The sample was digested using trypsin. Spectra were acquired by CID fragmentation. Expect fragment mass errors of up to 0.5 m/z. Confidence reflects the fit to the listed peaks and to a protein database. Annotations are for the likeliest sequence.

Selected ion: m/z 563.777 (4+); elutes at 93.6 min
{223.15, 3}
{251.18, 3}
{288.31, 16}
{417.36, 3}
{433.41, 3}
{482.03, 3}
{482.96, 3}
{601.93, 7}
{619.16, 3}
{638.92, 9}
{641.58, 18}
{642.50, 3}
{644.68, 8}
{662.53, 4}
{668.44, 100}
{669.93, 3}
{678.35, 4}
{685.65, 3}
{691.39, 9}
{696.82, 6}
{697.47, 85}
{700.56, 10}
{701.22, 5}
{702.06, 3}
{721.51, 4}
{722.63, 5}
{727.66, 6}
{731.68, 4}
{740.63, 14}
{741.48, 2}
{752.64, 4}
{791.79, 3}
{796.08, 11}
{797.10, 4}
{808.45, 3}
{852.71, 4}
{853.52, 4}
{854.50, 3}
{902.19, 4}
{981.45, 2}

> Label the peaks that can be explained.
y8 981.45
y10^2 +YH 641.58
y12^2 +GD 727.66
y13^2 +H 796.08
y14^2 +L 852.71
y15^2 +V 902.19
y17^3 +AQ 668.44
y18^3 +S 697.47
b2 +YS 251.18
b6 662.53
b12^2 700.56
a2 223.15
b12-18^2 or y18-18^3 691.39

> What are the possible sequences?
YSAQVLHGDYHQGNLFFQK (0.99)

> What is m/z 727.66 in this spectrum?
m/z 727.66 is identified as y12^2, representing the last 12 residues (GDYHQGNLFFQK), charge 2+.

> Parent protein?
Homoserine kinase (thrB, Q6MLG6, Bdellovibrio bacteriovorus), residues 209 to 227.

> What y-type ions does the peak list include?
y8, y10, y12, y13, y14, y15, y17 and y18.

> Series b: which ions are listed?
b2, b6 and b12.